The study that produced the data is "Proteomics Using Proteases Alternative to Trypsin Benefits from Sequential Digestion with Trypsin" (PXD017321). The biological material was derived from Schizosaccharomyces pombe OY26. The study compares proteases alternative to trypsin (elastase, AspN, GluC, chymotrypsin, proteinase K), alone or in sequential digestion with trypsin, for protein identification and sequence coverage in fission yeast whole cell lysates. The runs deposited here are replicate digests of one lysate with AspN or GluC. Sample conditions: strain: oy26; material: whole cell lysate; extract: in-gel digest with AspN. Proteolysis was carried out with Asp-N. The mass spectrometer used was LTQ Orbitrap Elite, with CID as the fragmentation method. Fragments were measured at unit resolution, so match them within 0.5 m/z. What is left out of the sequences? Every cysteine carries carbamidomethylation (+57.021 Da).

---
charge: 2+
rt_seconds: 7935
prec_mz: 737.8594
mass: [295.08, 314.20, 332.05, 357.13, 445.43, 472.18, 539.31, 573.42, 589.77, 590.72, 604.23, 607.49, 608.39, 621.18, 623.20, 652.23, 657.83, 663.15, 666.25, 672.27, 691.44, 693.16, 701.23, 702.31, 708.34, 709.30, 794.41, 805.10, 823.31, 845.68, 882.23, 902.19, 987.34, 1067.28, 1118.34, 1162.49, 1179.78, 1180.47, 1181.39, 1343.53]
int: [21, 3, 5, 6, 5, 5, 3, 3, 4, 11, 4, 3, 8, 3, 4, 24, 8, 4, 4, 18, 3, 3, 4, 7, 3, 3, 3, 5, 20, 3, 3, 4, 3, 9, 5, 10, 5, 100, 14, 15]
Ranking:
1. DAGIDTYSPFIYL, almost certain, 99%
Modifications: none
Calculated mass: 1473.7028 Da
Matched intensity: 63%
Backbone bonds with an ion: 6 of 12
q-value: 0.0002
Protein: Uncharacterized protein PB7E8.01 (SPBPB7E8.01, Q9C0V5)
Taxon: Schizosaccharomyces pombe
Precursor neutral mass: 1473.704 Da
Peak identities: {"1180.47": "b11", "652.23": "y5", "295.08": "y2", "823.31": "b8", "1343.53": "b12", "1181.39": "b11 iso1", "1162.49": "b11-H2O", "1067.28": "b10", "357.13": "b4", "472.18": "b5", "1118.34": "y9", "708.34": "a7"}